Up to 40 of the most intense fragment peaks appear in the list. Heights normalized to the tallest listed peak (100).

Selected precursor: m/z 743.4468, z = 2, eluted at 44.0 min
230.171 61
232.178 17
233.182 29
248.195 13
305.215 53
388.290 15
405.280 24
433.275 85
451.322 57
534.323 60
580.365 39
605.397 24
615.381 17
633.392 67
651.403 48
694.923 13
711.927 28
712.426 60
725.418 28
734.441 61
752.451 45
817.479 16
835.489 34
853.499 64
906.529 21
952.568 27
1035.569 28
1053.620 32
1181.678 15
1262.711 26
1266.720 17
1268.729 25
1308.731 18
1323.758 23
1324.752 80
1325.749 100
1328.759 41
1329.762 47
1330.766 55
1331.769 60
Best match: (tmtpro)-QTVTTAEK(tmtpro), 99%
Mods: a TMTpro tag on the N-terminus and a TMTpro tag on K8
Calculated mass: 1484.8696 Da
Precursor error: +6.4 ppm
Intensity explained: 51%
Bond coverage: 7 of 7
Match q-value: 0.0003
Taxon: Mus musculus
Measured neutral mass: 1484.879 Da
Order not fixed by the main ion series: none
Fragment matches:
230.171 61 none
232.178 17 none
233.182 29 none
248.195 13 none
305.215 53 tag ion
388.290 15 none
405.280 24 a1
433.275 85 b1
451.322 57 y1
534.323 60 b2
580.365 39 y2
605.397 24 a3
615.381 17 b3-H2O
633.392 67 b3
651.403 48 y3
694.923 13 none
711.927 28 none
712.426 60 none
725.418 28 none
734.441 61 b4
752.451 45 y4
817.479 16 b5-H2O
835.489 34 b5
853.499 64 y5
906.529 21 b6
952.568 27 y6
1035.569 28 b7
1053.620 32 y7
1181.678 15 none
1262.711 26 none
1266.720 17 none
1268.729 25 none
1308.731 18 none
1323.758 23 none
1324.752 80 none
1325.749 100 none
1328.759 41 none
1329.762 47 none
1330.766 55 none
1331.769 60 none

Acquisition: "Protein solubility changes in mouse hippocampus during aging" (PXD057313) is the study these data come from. The sample derives from Mus musculus. Hippocampal tissue fractions run on short gels, in-gel trypsin digestion, TMT18-plex labelling, pooled, basic pH RP fractionation, nano C18 90 min gradient LC-MS/MS on Orbitrap Exploris 480, data-dependent HCD. Sample details: run type: fraction series; material: hippocampus; fraction: 40. The proteins had been digested by trypsin. The fragmentation method was HCD, and the measurements were made on Orbitrap Exploris 480.